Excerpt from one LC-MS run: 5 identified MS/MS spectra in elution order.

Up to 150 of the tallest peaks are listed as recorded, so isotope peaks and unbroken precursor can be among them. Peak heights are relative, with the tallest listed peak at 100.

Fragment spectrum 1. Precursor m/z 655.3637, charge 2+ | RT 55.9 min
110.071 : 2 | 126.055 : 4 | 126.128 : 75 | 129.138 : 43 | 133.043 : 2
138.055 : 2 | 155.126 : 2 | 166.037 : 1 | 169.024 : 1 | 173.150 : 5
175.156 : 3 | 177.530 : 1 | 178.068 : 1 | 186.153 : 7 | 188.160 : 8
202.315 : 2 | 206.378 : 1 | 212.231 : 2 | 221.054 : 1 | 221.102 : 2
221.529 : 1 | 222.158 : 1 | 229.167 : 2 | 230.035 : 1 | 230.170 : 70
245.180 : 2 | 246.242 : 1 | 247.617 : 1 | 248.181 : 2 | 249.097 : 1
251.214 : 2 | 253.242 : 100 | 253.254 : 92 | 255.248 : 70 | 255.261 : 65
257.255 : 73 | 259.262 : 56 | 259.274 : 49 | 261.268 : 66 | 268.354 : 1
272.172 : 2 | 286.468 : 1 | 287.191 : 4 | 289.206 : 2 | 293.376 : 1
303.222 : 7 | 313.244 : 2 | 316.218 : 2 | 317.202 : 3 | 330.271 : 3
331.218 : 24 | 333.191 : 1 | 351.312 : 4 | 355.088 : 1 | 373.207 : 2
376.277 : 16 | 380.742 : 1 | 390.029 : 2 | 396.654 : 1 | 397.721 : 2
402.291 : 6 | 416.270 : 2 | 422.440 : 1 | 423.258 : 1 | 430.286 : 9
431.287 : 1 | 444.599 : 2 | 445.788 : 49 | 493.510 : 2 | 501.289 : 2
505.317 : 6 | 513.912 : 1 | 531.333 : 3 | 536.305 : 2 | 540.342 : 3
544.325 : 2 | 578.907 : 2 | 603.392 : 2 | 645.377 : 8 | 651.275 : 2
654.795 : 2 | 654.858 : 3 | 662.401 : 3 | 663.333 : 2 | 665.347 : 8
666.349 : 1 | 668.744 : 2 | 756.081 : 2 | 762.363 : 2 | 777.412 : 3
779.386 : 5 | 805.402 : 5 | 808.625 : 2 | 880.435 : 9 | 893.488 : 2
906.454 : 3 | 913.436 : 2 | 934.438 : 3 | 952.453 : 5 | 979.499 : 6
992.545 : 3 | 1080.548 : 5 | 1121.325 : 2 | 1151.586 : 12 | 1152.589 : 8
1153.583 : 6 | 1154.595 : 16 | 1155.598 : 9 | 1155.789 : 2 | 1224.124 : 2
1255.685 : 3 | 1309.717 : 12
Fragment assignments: 376.28 y1, 505.32 y2, 665.35 y3, 779.39 y4, 880.44 y5, 979.50 y6, 331.22 b1, 430.29 b2, 531.33 b3, 645.38 b4, 805.40 b5, 934.44 b6, 762.36 y4-17, 303.22 a1, 402.29 a2, 777.41 a5, 906.45 a6, 1309.72 precursor, 133.04 imm(C(cam)), 230.17 whole tag, 126.13 reporter ion, 129.14 reporter ion, 431.29 b2 iso1, 666.35 y3 iso1
Sequences that fit:
  [+229.1629]-TVTNC[+57.0215]EK[+229.1629]: highly likely, 90%
Matched intensity: 28% | Protein's organism: Mytilus galloprovincialis

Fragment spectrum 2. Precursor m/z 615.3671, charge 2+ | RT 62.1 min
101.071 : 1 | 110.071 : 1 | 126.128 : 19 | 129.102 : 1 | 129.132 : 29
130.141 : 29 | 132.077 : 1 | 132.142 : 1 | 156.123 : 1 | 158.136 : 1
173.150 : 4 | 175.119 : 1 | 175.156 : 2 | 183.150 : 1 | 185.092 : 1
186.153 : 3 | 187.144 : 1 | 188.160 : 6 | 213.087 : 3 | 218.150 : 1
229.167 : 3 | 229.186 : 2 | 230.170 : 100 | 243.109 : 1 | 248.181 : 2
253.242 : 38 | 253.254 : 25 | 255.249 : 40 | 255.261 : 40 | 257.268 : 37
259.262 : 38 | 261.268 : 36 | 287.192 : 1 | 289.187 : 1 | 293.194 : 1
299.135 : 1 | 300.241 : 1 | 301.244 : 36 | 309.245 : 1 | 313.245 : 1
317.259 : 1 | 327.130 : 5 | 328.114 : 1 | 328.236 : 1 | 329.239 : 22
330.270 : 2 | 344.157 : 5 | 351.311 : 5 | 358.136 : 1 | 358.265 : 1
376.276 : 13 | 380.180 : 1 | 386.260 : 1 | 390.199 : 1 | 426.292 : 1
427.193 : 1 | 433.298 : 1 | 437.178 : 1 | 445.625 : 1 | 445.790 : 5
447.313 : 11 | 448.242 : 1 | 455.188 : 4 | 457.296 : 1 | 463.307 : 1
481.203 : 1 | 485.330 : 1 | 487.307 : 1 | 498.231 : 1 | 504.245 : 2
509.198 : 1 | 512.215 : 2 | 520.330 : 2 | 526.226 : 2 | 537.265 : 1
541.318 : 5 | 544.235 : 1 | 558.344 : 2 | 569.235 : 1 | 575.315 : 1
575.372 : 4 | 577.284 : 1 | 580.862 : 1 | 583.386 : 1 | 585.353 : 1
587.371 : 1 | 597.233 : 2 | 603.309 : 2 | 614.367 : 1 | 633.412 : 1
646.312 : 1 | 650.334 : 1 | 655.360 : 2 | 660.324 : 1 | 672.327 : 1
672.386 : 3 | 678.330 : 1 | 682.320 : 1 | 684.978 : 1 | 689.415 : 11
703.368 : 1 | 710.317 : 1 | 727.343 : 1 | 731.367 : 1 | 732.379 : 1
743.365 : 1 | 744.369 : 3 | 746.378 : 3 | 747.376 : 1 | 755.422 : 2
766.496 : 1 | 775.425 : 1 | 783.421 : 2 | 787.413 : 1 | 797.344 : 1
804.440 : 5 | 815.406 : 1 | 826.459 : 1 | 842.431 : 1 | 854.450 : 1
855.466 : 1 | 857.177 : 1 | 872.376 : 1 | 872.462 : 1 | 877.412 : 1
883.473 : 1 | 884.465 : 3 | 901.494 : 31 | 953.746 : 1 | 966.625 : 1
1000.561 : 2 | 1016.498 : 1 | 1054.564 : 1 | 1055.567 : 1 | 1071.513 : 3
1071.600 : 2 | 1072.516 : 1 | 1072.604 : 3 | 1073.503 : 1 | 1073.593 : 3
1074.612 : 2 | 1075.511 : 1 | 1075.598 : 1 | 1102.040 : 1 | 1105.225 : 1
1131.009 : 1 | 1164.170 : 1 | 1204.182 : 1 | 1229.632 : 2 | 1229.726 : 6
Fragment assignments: 376.28 y1, 447.31 y2, 575.37 y3, 689.42 y4, 804.44 y5, 901.49 y6, 329.24 b1, 426.29 b2, 541.32 b3, 655.36 b4, 783.42 b5, 854.45 b6, 358.27 y1-18, 558.34 y3-17, 672.39 y4-17, 787.41 y5-17, 884.47 y6-17, 301.24 a1, 755.42 a5, 826.46 a6, 1229.73 precursor, 327.13 internal-PDN, 358.14 internal-DNQ, 455.19 internal-PDNQ, 526.23 internal-PDNQA, 101.07 imm(Q), 230.17 whole tag, 126.13 reporter ion, 129.13 reporter ion, 130.14 reporter ion
Sequences that fit:
  [+229.1629]-VPDNQAK[+229.1629]: almost certain, 99%
Matched intensity: 47%

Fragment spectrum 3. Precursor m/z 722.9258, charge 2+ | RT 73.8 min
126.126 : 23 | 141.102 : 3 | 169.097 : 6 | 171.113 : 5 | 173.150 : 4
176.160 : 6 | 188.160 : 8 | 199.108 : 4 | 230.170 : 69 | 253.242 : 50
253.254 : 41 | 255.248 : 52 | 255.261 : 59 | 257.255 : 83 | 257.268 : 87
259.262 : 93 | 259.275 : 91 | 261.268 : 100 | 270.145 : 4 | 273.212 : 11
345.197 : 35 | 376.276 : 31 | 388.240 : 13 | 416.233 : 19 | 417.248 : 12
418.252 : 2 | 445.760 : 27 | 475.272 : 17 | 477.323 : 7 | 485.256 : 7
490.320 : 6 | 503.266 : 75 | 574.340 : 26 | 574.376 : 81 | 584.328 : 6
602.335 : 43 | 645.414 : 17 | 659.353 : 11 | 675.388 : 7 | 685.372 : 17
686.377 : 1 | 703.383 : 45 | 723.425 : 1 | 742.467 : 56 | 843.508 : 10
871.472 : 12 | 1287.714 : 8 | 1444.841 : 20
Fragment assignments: 376.28 y1, 477.32 y2, 574.38 y3, 645.41 y4, 742.47 y5, 843.51 y6, 345.20 b1, 416.23 b2, 503.27 b3, 602.34 b4, 703.38 b5, 871.47 b7, 485.26 b3-18, 584.33 b4-18, 685.37 b5-18, 388.24 a2, 475.27 a3, 574.34 a4, 675.39 a5, 1444.84 precursor, 270.15 internal-TPA, 230.17 whole tag, 126.13 reporter ion, 686.38 b5-18 iso1
Sequences that fit:
  [+229.1629]-DASVTPAPTK[+229.1629]: almost certain, 99%
Matched intensity: 45% | Protein's organism: Mytilus galloprovincialis

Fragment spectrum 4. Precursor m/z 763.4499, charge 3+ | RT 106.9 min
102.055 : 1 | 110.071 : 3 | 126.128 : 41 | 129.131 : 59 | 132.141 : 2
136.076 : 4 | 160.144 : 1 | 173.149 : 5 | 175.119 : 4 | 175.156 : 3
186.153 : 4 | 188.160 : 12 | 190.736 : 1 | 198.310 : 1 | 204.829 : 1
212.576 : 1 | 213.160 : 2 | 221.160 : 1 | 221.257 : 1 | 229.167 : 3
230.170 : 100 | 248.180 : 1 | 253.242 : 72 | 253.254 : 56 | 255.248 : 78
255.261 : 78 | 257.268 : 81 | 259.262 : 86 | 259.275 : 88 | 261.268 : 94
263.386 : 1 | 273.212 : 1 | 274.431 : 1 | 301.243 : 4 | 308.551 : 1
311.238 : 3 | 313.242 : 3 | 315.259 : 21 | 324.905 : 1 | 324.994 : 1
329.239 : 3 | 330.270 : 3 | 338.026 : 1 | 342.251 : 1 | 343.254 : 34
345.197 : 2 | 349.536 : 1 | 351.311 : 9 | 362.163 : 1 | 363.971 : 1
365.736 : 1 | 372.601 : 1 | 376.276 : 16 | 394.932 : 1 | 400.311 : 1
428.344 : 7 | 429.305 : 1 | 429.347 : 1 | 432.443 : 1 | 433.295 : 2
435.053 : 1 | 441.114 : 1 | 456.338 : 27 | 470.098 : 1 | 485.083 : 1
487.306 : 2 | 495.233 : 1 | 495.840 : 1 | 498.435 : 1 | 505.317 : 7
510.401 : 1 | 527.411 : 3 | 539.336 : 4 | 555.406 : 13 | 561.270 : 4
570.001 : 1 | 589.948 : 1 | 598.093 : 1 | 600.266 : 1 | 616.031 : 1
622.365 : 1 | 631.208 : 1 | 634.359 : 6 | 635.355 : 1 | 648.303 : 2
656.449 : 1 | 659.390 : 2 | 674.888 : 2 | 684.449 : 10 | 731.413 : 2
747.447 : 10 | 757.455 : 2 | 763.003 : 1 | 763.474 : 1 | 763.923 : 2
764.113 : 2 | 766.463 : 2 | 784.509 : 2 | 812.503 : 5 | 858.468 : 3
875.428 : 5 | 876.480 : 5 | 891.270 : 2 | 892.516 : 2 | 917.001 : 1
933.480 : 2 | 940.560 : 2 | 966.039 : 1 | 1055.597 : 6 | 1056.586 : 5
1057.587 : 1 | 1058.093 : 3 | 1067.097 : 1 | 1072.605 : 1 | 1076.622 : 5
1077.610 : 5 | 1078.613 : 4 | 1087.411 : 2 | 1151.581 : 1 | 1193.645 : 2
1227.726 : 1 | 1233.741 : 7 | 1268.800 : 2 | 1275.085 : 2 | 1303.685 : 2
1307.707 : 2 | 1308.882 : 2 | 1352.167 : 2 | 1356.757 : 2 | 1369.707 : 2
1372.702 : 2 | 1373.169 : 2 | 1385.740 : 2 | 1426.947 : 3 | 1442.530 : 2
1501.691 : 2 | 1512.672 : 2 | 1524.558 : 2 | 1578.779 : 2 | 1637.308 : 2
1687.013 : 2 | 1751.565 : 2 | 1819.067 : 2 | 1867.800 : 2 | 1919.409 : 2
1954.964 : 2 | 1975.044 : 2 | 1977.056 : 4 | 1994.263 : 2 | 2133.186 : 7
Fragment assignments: 376.28 y1, 505.32 y2, 634.36 y3, 747.45 y4, 876.48 y5, 1233.74 y6, 674.89 y7(2+), 917.00 y11(2+), 343.25 b1, 456.34 b2, 555.41 b3, 684.45 b4, 812.50 b5, 940.56 b6, 1055.60 b7, 892.52 b11(2+), 487.31 y2-18, 858.47 y5-18, 315.26 a1, 428.34 a2, 527.41 a3, 656.45 a4, 784.51 a5, 102.06 imm(E), 230.17 whole tag, 126.13 reporter ion, 129.13 reporter ion, 429.35 a2 iso1
Sequences that fit:
  [+229.1629]-LIVEQQDK[+229.1629]ELEEK[+229.1629]: almost certain, 99%
Matched intensity: 31%

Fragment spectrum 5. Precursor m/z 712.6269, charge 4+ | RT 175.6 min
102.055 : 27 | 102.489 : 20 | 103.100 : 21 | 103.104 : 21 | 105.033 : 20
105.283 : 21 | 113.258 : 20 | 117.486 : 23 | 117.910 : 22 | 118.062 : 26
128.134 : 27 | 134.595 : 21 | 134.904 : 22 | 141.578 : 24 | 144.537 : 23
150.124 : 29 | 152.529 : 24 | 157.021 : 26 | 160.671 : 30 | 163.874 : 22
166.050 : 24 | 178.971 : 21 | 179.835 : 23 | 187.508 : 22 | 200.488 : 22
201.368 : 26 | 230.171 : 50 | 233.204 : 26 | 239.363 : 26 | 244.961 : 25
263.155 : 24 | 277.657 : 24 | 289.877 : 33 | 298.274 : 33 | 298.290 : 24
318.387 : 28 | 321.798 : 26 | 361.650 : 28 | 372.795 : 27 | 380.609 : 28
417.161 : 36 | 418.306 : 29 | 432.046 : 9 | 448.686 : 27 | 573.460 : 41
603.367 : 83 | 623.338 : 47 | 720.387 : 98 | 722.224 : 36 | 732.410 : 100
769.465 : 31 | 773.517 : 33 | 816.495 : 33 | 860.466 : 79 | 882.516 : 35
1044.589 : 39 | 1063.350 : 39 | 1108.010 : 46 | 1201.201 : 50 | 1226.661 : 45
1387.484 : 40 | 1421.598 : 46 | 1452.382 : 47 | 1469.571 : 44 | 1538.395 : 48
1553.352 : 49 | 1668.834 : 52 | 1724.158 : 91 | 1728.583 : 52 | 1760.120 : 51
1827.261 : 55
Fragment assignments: 623.34 y3, 720.39 y4, 603.37 b3, 732.41 b4, 860.47 b5, 1044.59 b7, 102.06 imm(E), 230.17 whole tag, 128.13 reporter ion
Sequences that fit:
  [+229.1629]-YPLEQLAVSAEELPSGVDPSC[+57.0215]K[+229.1629]: highly likely, 90%
Matched intensity: 22%

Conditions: Sample species: Mytilus galloprovincialis. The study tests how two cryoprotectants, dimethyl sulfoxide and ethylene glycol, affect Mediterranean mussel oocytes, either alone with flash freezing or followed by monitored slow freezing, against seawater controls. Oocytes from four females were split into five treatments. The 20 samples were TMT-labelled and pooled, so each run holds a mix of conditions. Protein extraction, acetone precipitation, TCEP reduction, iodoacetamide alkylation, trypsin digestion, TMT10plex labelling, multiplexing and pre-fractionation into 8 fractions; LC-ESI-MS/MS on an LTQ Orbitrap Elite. Conditions of this sample: material: oocytes; multiplexed conditions: seawater control, DMSO 1.5 M, ethylene glycol 1.5 M, each cryoprotectant with flash freezing or monitored slow freezing; fraction: 4. Protease: trypsin. Acquisition was done on LTQ Orbitrap Elite.